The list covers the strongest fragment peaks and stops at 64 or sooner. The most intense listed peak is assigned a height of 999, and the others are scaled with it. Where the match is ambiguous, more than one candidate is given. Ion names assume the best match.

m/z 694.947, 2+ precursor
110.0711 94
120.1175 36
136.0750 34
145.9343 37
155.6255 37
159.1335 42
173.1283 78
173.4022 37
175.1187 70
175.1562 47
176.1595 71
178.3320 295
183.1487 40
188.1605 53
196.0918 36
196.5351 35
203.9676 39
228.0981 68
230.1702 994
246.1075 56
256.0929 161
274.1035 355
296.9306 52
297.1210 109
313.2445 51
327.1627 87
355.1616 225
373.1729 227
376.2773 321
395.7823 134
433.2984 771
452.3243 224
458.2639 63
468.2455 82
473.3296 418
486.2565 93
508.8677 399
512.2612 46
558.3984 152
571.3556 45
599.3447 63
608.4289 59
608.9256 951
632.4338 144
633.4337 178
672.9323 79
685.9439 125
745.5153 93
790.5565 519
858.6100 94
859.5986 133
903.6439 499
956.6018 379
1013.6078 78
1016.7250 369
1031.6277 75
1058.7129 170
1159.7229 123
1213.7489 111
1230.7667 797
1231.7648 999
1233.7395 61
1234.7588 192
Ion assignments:
y1	376.2773
y2	433.2984
y3	790.5565
y4	903.6439
y4^2	452.3243
y5	1016.7250
y5^2	508.8677
y6^2	558.3984
y7^2	608.9256
b3	274.1035
b4	373.1729
b5	486.2565
b6	599.3447
b7	956.6018
b3-H2O	256.0929
b4-H2O	355.1616
b5-H2O	468.2455
a3	246.1075
a5	458.2639
precursor-H2O^2	685.9439
whole tag	230.1702
Sequence: GDTVLLK(+229.16)GK(+229.16) (confident)
PTMs: a TMT 6/10/11-plex tag on K7 and a TMT 6/10/11-plex tag on K9; Calculated mass: 1387.8804 Da; Matched intensity: 56%; Neutral mass: 1387.879 Da

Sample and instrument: Species of origin: Homo sapiens. Experimental condition: material: cultured cells. The proteins underwent trypsin digestion. Instrument = Orbitrap Fusion Lumos; fragmentation = HCD.